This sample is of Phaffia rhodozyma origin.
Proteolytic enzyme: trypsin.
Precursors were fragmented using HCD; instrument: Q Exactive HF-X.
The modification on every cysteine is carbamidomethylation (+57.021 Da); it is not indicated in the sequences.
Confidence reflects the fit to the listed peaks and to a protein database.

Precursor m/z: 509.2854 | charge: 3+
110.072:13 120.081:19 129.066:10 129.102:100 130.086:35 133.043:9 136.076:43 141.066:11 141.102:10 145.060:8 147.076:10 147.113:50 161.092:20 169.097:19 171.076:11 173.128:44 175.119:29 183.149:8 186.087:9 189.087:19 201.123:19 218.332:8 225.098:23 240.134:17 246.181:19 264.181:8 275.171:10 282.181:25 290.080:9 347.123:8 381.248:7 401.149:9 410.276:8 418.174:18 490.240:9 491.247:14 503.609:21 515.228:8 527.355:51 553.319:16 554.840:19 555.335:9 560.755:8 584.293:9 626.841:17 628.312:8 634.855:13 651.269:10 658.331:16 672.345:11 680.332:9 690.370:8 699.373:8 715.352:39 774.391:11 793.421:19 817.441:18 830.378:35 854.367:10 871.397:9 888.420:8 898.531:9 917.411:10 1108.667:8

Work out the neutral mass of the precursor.
The expression (m/z − 1.00728) × 3 evaluates to 1524.834 Da.

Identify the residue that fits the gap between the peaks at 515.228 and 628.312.
The two peaks differ by 113.084; this matches leucine or isoleucine (L/I), residue mass 113.084.

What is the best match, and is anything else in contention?
- KECPLNEKPAIVK [99%]

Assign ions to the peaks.
y1-H2O at 129.10, y1-NH3 at 130.09, immonium C(cam) at 133.04, y1 at 147.11, b2-H2O at 240.13, y2 at 246.18, y5²⁺ at 264.18, internal PAI at 282.18, internal PAIV at 381.25, b3-NH3 at 401.15, internal KPAI at 410.28, b3 at 418.17, b8-H2O²⁺ at 491.25, precursor-NH3³⁺ at 503.61, b4 at 515.23, y5 at 527.36, y10²⁺ at 554.84, b10²⁺ at 584.29, b5 at 628.31, y11²⁺ at 634.86, b12²⁺ at 690.37, y12²⁺ at 699.37, b7-NH3 at 854.37, b7 at 871.40, y8 at 898.53, y10 at 1108.67